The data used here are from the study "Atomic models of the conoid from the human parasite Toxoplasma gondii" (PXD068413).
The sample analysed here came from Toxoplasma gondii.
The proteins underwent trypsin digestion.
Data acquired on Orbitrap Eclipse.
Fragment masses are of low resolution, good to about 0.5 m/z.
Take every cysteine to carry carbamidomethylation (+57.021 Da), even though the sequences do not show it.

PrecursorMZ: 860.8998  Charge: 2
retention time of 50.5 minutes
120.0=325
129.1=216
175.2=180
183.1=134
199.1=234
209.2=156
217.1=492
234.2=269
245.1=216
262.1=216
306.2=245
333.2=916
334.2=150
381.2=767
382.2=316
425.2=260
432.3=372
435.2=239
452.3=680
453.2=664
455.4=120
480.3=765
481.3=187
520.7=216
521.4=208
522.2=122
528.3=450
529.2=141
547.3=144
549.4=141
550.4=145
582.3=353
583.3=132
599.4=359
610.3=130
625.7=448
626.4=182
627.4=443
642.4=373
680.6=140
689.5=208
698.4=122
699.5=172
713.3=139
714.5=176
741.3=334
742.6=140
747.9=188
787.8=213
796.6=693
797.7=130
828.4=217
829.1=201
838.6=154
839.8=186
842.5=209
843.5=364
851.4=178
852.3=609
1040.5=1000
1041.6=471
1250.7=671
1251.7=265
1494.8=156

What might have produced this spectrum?
EPPFPLPSDGHDGAER, probability 99%

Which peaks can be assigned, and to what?
F immonium 120.0, y1 175.2, a2 199.1, b2-H2O 209.2, b3-H2O 306.2, y4 432.3, y10++ 520.7, y5 547.3, b5-H2O 550.4, y12++ 625.7, y13++ 699.5, y7 741.3, y14++ 747.9, y15++ 796.6, p-H2O++ 852.3, y10 1040.5, y10 isotope 1041.6, y12 1250.7, y12 isotope 1251.7, y14 1494.8

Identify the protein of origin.
Uncharacterized protein (TGME49_266630, A0A125YLZ6), residues 170 to 185.